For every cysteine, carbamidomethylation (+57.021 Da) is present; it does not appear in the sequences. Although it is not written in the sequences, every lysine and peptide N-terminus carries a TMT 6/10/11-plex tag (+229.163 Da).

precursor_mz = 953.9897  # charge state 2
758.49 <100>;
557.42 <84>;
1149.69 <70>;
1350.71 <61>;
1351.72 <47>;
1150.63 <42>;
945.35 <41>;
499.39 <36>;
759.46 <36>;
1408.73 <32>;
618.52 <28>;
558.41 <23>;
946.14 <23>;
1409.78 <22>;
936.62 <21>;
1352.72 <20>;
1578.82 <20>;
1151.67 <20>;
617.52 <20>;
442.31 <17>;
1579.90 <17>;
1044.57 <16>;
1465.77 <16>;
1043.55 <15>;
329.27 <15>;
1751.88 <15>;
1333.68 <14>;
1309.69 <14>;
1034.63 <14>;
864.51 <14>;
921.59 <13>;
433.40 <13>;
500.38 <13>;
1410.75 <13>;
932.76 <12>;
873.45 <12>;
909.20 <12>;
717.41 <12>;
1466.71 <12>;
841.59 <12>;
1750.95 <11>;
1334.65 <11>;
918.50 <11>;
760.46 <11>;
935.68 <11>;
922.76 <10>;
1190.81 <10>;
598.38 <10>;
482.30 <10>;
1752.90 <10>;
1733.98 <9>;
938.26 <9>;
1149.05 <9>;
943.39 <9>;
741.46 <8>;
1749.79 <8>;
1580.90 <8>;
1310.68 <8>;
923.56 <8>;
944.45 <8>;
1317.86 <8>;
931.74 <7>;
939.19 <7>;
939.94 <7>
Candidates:
1) VLDCFGLDCVPLNR	secure, 99%
Elemental formula: C80[13C]4H136N21[15N]O24S2
Calculated monoisotopic mass: 1905.9644 Da
Precursor error: +0.2 ppm
Matched intensity: 69%
Protein: Flavin prenyltransferase UbiX (ubiX, Q31LX9)
Precursor neutral mass: 1905.965 Da
Order not shown by the fragments: P11-R14
Peak annotations:
| m/z | ion |
|---|---|
| 499.39 | y4 |
| 598.38 | y5 |
| 758.49 | y6 |
| 873.45 | y7 |
| 1043.55 | y9 |
| 1190.81 | y10 |
| 1350.71 | y11 |
| 1465.77 | y12 |
| 1578.82 | y13 |
| 329.27 | b1 |
| 442.31 | b2 |
| 557.42 | b3 |
| 717.41 | b4 |
| 864.51 | b5 |
| 921.59 | b6 |
| 1034.63 | b7 |
| 1149.69 | b8 |
| 1309.69 | b9 |
| 1408.73 | b10 |
| 482.30 | y4-NH3 |
| 741.46 | y6-NH3 |
| 1333.68 | y11-NH3 |
| 945.35 | precursor-H2O++ |
| 500.38 | y4 M+1 |
| 558.41 | b3 M+1 |
| 759.46 | y6 M+1 |
| 1150.63 | b8 M+1 |
| 1310.68 | b9 M+1 |
| 1334.65 | y11-NH3 M+1 |
| 1351.72 | y11 M+1 |
| 1409.78 | b10 M+1 |
| 1466.71 | y12 M+1 |
| 1579.90 | y13 M+1 |

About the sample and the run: Organism: Synechococcus elongatus PCC 7942 = FACHB-805. Sample conditions: strain: PCC 7942; time: dawn; extract: soluble supernatant fraction. Proteins were digested with trypsin. Precursors were fragmented using CID; instrument: Orbitrap Fusion Lumos. Expect fragment mass errors of up to 0.5 m/z.